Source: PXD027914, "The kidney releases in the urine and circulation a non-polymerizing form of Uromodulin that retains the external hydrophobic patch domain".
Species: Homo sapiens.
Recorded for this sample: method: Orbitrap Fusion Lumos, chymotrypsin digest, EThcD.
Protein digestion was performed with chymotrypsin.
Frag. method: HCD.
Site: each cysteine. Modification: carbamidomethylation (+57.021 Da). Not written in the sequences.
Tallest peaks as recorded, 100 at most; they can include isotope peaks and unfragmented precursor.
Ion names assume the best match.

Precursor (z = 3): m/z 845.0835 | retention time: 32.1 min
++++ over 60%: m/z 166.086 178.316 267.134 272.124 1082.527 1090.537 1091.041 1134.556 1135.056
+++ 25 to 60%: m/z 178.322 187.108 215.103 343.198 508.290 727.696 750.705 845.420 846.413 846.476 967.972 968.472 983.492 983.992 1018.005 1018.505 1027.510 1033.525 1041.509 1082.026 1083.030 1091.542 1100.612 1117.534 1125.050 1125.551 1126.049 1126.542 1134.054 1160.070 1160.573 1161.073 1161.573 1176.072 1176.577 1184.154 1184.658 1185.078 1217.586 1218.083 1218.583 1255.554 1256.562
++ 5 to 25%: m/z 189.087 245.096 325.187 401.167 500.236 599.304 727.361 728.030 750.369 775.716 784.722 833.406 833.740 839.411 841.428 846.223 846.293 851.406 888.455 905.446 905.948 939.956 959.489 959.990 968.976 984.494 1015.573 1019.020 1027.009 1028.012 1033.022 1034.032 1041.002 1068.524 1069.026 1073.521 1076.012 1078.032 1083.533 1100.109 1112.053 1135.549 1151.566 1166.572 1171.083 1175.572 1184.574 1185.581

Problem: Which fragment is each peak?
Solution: 166.09 = y1+, 187.11 = a2+, 215.10 = b2+, 267.13 = y2+, 272.12 = b3+, 401.17 = internal DGVE, 500.24 = b5+, 599.30 = b6+, 833.41 = y14-H2O++, 839.41 = precursor-NH3+++, 959.49 = b17++, 959.99 = b17++ M+1, 967.97 = y16++, 968.47 = y16++ M+1, 968.98 = y16++ M+2, 1033.02 = b18++, 1033.53 = b18++ M+1, 1034.03 = b18++ M+2, 1073.52 = y18-NH3++, 1082.03 = y18++, 1082.53 = y18++ M+1, 1083.03 = y18++ M+2, 1083.53 = y18++ M+3, 1090.54 = b19++, 1091.04 = b19++ M+1, 1091.54 = b19++ M+2, 1125.05 = b20-H2O++, 1125.55 = b20-H2O++ M+1, 1126.05 = b20-H2O++ M+2, 1126.54 = b20-H2O++ M+3, 1134.05 = b20++, 1134.56 = b20++ M+1, 1135.06 = b20++ M+2, 1135.55 = b20++ M+3, 1151.57 = y20-NH3++, 1160.07 = y20++, 1160.57 = y20++ M+1, 1161.07 = y20++ M+2, 1161.57 = y20++ M+3, 1175.57 = b21-H2O++, 1176.07 = b21-NH3++, 1176.58 = b21-NH3++ M+1, 1184.57 = b21++, 1185.08 = b21++ M+1, 1185.58 = b21++ M+2, 1217.59 = y21++, 1218.08 = y21++ M+1, 1218.58 = y21++ M+2, 1255.55 = y10+, 1256.56 = y10+ M+1

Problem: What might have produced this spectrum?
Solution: VDGVEVHNAKTKPREEQFN[Deamidated]STF (0.90)

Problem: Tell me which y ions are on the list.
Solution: y1, y2, y10, y16, y18, y20 and y21.

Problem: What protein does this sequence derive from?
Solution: Immunoglobulin heavy constant gamma 2 (IGHG2, P01859), residues 158 to 179.

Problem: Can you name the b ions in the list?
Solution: b2, b3, b5, b6, b17, b18, b19, b20 and b21.

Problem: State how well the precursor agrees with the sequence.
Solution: The calculated m/z comes out at 845.0821, for an error of +1.7 ppm.